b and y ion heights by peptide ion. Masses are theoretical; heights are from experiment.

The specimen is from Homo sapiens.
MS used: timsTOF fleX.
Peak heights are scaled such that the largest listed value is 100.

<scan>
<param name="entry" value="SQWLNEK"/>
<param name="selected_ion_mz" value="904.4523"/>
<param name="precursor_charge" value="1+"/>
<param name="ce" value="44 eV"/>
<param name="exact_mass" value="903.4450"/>
<m_z>515.261 629.304 689.362 390.198 758.347</m_z>
<i>100 69 67 62 31</i>
<ann>"b4+" "b5+" "y5+" "y3+" "b6+"</ann>
</scan>

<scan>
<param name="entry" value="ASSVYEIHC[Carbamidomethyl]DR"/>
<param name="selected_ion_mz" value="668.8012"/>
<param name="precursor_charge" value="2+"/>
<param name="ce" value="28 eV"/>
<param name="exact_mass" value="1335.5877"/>
<m_z>587.235 450.177 992.425 508.240 700.320 887.426 1162.483 750.367 345.177 637.283 829.362 1091.494</m_z>
<i>100 66 59 55 46 46 40 31 28 28 8 8</i>
<ann>"y4+" "y3+" "y7+" "b5+" "y5+" "b8+" "b10+" "b7+" "b4+" "b6+" "y6+" "y8+"</ann>
</scan>

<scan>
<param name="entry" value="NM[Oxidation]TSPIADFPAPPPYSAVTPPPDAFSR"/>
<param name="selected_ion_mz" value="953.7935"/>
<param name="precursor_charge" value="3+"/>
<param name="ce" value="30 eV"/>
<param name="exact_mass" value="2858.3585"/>
<m_z>885.446 987.489 443.725 886.442 933.973 494.248 1205.608 579.301 1161.525 480.257 849.928 993.435 1065.021 660.302 789.389 846.366 731.339 1157.595 692.336 1007.507 1086.558 450.165</m_z>
<i>100 75 69 59 56 51 46 43 41 40 38 36 35 28 25 22 21 21 21 13 13 6</i>
<ann>"y17++" "y9+" "y8++" "y8+" "y18++" "y9++" "y23++" "y11++" "b11+" "y4+" "y16++" "b9+" "y20++" "b6+" "y7+" "b8+" "b7+" "y11+" "y6+" "y19++" "y10+" "b4+"</ann>
</scan>

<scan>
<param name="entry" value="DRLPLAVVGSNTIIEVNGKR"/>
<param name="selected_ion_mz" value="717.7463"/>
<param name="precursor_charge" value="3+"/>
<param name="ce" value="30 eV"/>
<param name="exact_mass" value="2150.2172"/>
<m_z>693.889 612.341 573.347 432.769 765.462 1287.702 572.328 668.883 864.530 666.393 702.389 815.473 928.557 725.425 1122.627 461.279 644.354 743.423 595.356 940.552 1223.674 1008.584 1578.885 1230.680 921.552 1029.605 1336.758</m_z>
<i>100 96 95 77 70 70 68 58 51 50 48 43 43 35 35 34 33 32 30 29 26 15 15 14 13 13 8</i>
<ann>"y13++" "b12++" "y5+" "b8++" "b7+" "y12+" "y10++" "b13++" "b8+" "b6+" "y6+" "y7+" "y8+" "b14++" "b11+" "b9++" "y12++" "y14++" "b5+" "y18++" "b12+" "b10+" "b15+" "y11+" "b9+" "y9+" "b13+"</ann>
</scan>